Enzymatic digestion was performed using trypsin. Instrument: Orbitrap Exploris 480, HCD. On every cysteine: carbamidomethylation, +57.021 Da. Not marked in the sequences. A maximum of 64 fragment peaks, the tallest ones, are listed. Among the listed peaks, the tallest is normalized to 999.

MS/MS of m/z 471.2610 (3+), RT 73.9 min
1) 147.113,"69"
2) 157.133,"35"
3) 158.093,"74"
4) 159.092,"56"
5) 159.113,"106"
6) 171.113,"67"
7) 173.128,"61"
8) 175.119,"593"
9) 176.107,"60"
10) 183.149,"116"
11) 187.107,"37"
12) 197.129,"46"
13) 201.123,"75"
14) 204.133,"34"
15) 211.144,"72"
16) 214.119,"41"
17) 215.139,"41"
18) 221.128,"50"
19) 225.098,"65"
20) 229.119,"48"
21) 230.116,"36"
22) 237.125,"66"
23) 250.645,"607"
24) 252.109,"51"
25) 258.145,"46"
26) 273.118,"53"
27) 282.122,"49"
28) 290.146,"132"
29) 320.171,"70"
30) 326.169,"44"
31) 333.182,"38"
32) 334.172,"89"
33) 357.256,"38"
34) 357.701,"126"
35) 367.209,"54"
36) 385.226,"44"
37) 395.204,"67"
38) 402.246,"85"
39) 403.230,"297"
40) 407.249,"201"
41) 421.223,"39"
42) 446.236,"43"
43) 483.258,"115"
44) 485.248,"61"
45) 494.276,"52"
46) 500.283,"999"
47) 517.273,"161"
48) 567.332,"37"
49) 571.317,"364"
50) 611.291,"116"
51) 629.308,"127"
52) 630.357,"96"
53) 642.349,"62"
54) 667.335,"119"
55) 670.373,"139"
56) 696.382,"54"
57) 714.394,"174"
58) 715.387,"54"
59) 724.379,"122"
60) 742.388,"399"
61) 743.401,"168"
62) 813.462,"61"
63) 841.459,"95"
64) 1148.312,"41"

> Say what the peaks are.
158.093: y1-NH3; 171.113: internal-GL; 173.128: internal-TV-CO; 175.119: y1; 183.149: internal-PL-CO; 201.123: internal-TV; 211.144: internal-PL; 221.128: a2; 225.098: internal-HS; 229.119: internal-LD; 250.645: y4²⁺; 258.145: internal-SGL; 273.118: y2-NH3; 282.122: internal-HSG; 290.146: y2; 326.169: internal-PLD; 395.204: internal-HSGL; 403.230: y3; 483.258: y4-NH3; 485.248: b4; 500.283: y4; 571.317: y5; 611.291: b6-H2O; 629.308: b6; 714.394: a7; 724.379: b7-H2O; 742.388: b7; 813.462: a8; 841.459: b8

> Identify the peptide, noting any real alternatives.
#1 FTVHSGLVAPLDR (almost certain)

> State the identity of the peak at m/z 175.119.
The signal at m/z 175.119 is annotated y1: the last residue (R), charge 1+.

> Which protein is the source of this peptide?
3-isopropylmalate dehydratase small subunit (leuD, Q1LKH6), residues 4 to 16.

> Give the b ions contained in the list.
b4, b6, b7 and b8.